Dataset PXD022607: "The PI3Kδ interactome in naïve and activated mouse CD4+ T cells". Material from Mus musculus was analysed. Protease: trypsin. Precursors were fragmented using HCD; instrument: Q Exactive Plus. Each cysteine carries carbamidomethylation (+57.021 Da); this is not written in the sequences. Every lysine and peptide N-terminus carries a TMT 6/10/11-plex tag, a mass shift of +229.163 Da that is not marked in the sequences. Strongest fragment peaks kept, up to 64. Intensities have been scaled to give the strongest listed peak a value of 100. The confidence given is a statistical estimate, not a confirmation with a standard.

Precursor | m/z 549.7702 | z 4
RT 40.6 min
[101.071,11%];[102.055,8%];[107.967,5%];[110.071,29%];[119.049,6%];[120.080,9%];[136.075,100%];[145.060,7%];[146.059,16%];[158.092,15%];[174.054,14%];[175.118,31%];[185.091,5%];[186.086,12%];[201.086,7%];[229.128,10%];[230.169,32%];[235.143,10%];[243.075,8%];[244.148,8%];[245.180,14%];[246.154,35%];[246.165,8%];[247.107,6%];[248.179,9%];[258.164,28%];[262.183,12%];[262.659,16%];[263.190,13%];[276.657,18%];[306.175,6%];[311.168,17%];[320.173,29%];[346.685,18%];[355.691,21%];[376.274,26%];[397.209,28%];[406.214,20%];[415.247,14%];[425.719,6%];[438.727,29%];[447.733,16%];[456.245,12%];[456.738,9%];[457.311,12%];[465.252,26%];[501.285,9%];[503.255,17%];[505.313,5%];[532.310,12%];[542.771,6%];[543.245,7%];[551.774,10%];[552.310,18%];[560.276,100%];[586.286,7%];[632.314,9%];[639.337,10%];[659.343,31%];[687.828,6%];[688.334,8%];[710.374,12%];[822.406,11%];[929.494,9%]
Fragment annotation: 175.118 [y1 +R], 246.154 [y2 +A], 503.255 [y5 +GAE], 560.276 [y6 +G], 659.343 [y7 +V], 822.406 [y8 +Y], 415.247 [b2 +NA], 552.310 [b3 +H], 276.657 [b3^2], 639.337 [b4 +S], 320.173 [b4^2], 710.374 [b5 +A], 355.691 [b5^2], 406.214 [b6^2 +T], 456.738 [b7^2 +T], 551.774 [b8^2 +W[+3.9949]], 687.828 [b11^2 +SGQ], 158.092 [y1-17], 229.128 [y2-17], 543.245 [y6-17], 311.168 [b4-18^2], 346.685 [b5-18^2], 397.209 [b6-18^2], 447.733 [b7-18^2], 542.771 [b8-18^2], 586.286 [b9-18^2], 145.060 [internal-SG], 186.086 [internal-GQ], 201.086 [internal-AE], 101.071 [Q immonium], 102.055 [E immonium], 110.071 [H immonium], 136.075 [Y immonium], 230.169 [tag ion], 688.334 [b11^2+i]
Leading candidate: NAHSATTW[+3.9949]SGQYVGGAEAR, 90%
Calculated mass: 2195.0558 Da | Intensity explained: 68% | Bonds covered: 13 of 18 | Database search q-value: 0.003 | Protein match: Streptavidin (P22629) | Organism: Streptomyces avidinii